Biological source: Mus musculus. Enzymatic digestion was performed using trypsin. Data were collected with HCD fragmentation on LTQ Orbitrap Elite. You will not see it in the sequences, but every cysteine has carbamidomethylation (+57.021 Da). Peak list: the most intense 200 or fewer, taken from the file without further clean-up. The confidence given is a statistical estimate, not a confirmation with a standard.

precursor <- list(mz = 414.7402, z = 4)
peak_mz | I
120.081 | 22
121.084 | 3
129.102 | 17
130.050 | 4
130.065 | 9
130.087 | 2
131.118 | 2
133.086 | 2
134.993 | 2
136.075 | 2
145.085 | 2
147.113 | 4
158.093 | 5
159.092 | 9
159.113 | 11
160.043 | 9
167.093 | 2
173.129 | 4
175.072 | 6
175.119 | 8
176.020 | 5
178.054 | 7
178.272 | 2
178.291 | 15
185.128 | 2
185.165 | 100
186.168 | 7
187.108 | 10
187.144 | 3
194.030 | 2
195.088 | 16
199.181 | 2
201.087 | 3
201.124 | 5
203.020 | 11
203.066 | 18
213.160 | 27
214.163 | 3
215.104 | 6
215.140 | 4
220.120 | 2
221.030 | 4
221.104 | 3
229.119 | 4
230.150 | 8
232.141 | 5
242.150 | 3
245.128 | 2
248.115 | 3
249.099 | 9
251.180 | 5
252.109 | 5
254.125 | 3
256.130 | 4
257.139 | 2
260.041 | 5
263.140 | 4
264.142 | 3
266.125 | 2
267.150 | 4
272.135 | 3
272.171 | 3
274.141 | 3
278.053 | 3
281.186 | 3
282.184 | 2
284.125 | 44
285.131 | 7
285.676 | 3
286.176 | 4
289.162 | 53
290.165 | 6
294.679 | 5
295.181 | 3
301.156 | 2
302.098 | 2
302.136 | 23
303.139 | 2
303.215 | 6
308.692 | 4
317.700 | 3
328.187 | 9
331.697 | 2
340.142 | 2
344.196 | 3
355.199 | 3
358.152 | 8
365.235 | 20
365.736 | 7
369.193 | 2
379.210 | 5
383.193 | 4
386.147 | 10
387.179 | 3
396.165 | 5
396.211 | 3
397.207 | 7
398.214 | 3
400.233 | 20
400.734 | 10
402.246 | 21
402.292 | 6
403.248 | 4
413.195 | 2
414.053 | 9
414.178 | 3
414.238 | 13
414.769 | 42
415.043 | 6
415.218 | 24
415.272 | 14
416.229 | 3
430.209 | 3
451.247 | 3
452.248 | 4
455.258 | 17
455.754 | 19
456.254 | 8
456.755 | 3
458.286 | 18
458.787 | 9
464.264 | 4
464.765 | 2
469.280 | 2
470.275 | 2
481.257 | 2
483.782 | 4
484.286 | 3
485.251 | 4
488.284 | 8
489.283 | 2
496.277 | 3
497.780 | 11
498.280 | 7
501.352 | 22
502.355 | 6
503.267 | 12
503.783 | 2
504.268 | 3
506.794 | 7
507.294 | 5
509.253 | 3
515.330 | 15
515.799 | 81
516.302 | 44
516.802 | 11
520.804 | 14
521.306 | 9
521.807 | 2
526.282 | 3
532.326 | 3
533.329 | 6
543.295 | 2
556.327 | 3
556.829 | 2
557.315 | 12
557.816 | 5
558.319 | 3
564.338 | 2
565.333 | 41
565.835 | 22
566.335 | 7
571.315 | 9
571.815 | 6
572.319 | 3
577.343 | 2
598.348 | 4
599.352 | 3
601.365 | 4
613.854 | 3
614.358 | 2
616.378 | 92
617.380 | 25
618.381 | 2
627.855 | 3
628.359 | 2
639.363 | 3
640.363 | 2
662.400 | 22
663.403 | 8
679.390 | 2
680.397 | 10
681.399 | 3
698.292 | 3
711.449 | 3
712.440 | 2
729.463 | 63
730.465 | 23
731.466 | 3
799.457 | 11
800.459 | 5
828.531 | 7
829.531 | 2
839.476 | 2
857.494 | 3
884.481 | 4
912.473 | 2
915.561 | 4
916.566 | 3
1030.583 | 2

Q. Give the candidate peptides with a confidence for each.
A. TKWSLLQHFLLGGR (99%)

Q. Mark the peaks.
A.
- immonium F, 120.081
- immonium F isotope, 121.084
- y3 2+, 145.085
- y1-NH3, 158.093
- immonium W, 159.092
- y1, 175.119
- b2, 230.150
- y2, 232.141
- y3-NH3, 272.135
- y3, 289.162
- y3 isotope, 290.165
- int LQH, 379.210
- y7 2+, 400.233
- y7 2+ isotope, 400.734
- y4, 402.246
- y4 isotope, 403.248
- int QHF, 413.195
- y8-NH3 2+, 455.754
- y8-NH3 2+ isotope, 456.254
- y8-NH3 2+ 2nd isotope, 456.755
- y8 2+, 464.264
- y8 2+ isotope, 464.765
- b4-H2O, 485.251
- b8 2+, 497.780
- b8 2+ isotope, 498.280
- b4, 503.267
- b4 isotope, 504.268
- y5, 515.330
- y9 2+, 520.804
- y9 2+ isotope, 521.306
- y9 2+ 2nd isotope, 521.807
- int LQHF, 526.282
- b9 2+, 571.315
- b9 2+ isotope, 571.815
- b9 2+ 2nd isotope, 572.319
- y10 2+, 577.343
- b10 2+, 627.855
- b10 2+ isotope, 628.359
- y6, 662.400
- y6 isotope, 663.403
- y7, 799.457
- y7 isotope, 800.459
- b7-H2O, 839.476
- b7, 857.494